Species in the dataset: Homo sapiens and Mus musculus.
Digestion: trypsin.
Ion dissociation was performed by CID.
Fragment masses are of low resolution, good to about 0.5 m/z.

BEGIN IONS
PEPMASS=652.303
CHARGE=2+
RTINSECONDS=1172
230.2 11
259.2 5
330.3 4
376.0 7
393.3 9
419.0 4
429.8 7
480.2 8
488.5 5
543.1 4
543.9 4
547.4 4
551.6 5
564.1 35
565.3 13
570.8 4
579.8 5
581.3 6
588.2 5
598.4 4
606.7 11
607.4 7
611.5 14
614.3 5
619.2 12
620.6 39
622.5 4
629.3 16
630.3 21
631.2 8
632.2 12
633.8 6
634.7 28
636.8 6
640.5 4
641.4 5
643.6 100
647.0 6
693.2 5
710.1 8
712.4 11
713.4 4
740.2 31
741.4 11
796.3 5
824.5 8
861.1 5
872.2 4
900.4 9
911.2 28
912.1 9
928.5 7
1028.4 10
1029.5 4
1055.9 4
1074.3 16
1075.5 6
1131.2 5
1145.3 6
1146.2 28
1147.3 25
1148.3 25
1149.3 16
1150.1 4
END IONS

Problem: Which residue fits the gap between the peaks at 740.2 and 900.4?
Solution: The spacing comes out at 160.2. That corresponds to cysteine (C) with carbamidomethylation, residue mass 160.0.

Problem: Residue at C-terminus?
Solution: Residue: arginine (R).

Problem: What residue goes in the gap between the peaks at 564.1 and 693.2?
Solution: Observed difference: 129.1. Matching residue: glutamate (E). Residue mass: 129.0.

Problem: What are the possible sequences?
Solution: (tmt)-YSMEC(cam)QTR
Assignment confidence: 99%
Next best: none found

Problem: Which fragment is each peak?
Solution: y2-NH3 259.2, b1 393.3, b2 480.2, y4 564.1, y4 13C 565.3, b3 611.5, precursor-H2O++ 643.6, y5 693.2, a4 712.4, b4 740.2, b4 13C 741.4, b5 900.4, y7 911.2, y7 13C 912.1, b6 1028.4, b6 13C 1029.5